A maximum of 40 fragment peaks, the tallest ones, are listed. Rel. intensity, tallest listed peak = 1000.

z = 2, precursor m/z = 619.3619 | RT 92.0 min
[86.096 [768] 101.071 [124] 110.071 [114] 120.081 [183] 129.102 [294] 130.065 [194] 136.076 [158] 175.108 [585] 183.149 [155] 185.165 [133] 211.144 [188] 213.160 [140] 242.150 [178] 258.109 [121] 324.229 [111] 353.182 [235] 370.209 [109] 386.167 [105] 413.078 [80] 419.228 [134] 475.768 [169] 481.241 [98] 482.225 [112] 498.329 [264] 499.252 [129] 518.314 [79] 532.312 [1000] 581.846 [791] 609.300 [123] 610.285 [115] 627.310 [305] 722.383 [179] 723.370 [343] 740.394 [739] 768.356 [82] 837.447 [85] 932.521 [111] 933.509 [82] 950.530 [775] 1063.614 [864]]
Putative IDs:
1) QLQEQLPLIVG - 0.99
PTMs: none
Formula: C56H96N14O17
Monoisotopic mass: 1236.7078 Da
Share of listed intensity explained: 69%
Bonds covered: 8 of 10
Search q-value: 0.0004
Protein match: Ephrin type-B receptor 3 (EPHB3, P54753)
Neutral mass: 1236.709 Da
Stretches of unproven order: Q1-L2, V10-G11
Fragment matches: 1063.614: b9 | 950.530: b8 | 86.096: imm. L/I | 740.394: b6 | 175.108: y2 | 723.370: b6-NH3 | 627.310: b5 | 498.329: y5 | 353.182: b3-NH3 | 211.144: LP internal | 722.383: b6-H2O | 242.150: b2 | 183.149: LP-CO internal | 213.160: IV internal | 185.165: IV-CO internal | 499.252: b4 | 101.071: a1 | 609.300: b5-H2O | 258.109: QE internal | 610.285: b5-NH3 | 482.225: b4-NH3 | 932.521: b8-H2O | 324.229: LPL internal | 370.209: b3 | 386.167: QEQ internal | 481.241: b4-H2O | 837.447: b7 | 933.509: b8-NH3

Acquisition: Sampled organism(s): Homo sapiens. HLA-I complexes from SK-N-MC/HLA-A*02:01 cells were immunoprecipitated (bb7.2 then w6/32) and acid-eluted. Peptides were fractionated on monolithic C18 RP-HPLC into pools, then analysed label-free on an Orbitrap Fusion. The sample: run type: fraction series; strain: SK-N-MC expressing HLA-A*02:01; material: cells; health: Ewing sarcoma; treatment: interferon gamma; dose: 100 IU/mL; time: 24 h; extract: HLA class I peptides (bb7.2 immunoprecipitation); fraction: 6. Prep note: protease digestion skipped. Data were collected with HCD fragmentation on Orbitrap Fusion.